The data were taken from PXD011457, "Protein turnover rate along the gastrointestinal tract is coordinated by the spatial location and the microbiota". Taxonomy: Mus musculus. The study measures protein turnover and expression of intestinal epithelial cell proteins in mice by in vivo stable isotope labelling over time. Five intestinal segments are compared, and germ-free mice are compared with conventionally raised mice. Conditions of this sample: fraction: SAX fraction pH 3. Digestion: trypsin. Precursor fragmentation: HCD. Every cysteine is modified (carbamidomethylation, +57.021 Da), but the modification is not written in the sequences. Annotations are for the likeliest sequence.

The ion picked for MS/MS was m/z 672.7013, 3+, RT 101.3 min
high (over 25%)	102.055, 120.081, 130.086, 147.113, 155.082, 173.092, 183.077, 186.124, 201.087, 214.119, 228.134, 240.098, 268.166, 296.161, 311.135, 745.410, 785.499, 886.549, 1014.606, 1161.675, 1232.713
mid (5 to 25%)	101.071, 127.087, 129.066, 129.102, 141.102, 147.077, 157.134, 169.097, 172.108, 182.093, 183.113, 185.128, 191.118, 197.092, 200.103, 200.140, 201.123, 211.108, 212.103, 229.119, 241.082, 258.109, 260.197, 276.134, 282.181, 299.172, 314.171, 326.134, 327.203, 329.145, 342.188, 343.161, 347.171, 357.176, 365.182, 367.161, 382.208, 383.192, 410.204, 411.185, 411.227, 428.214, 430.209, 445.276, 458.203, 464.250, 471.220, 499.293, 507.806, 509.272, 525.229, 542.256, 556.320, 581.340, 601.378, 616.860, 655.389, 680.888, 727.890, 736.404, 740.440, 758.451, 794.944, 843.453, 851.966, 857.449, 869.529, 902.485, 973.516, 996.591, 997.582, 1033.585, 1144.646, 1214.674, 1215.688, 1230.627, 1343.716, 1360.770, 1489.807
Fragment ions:
147.113  y1
260.197  y2
445.276  y4
601.378  y5
785.499  y7
886.549  y8
1014.606  y9
507.806  y9^2+
1161.675  y10
581.340  y10^2+
1232.713  y11
616.860  y11^2+
1360.770  y12
680.888  y12^2+
1489.807  y13
745.410  y13^2+
794.944  y14^2+
851.966  y15^2+
201.087  b2
314.171  b3
428.214  b4
129.102  y1-H2O
130.086  y1-NH3
655.389  y6-NH3
996.591  y9-H2O
997.582  y9-NH3
499.293  y9-NH3^2+
1144.646  y10-NH3
1215.688  y11-NH3
736.404  y13-H2O^2+
843.453  y15-NH3^2+
183.077  b2-H2O
296.161  b3-H2O
410.204  b4-H2O
411.185  b4-NH3
509.272  b5-H2O
102.055  a1
173.092  a2
157.134  int(AI-CO)
172.108  int(QA-CO)
185.128  int(AI)
186.124  int(NV-CO)
200.103  int(QA)
200.140  int(IN-CO)
201.123  int(VE-CO)
211.108  int(VE-H2O)
214.119  int(NV)
228.134  int(IN)
229.119  int(VE)
240.098  int(EQ-H2O)
258.109  int(EQ)
276.134  int(FQ)
299.172  int(AIN)
311.135  int(EQA-H2O)
327.203  int(INV)
329.145  int(EQA)
342.188  int(ARN)
343.161  int(NVE)
347.171  int(QAF)
357.176  int(VEQ)
471.220  int(NVEQ)
101.071  imm Q
120.081  imm F
Sequence: EAINVEQAFQTIARNALK
Estimated confidence: 0.99
Mods: none
Molecular formula: C88H146N26O28
Calculated monoisotopic mass: 2015.0800 Da
Share of listed intensity explained: 80%
Backbone bonds with an ion: 14 of 17
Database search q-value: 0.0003
Protein match: Ras-related protein Rab-7a (Rab7a, P51150)
Species: Mus musculus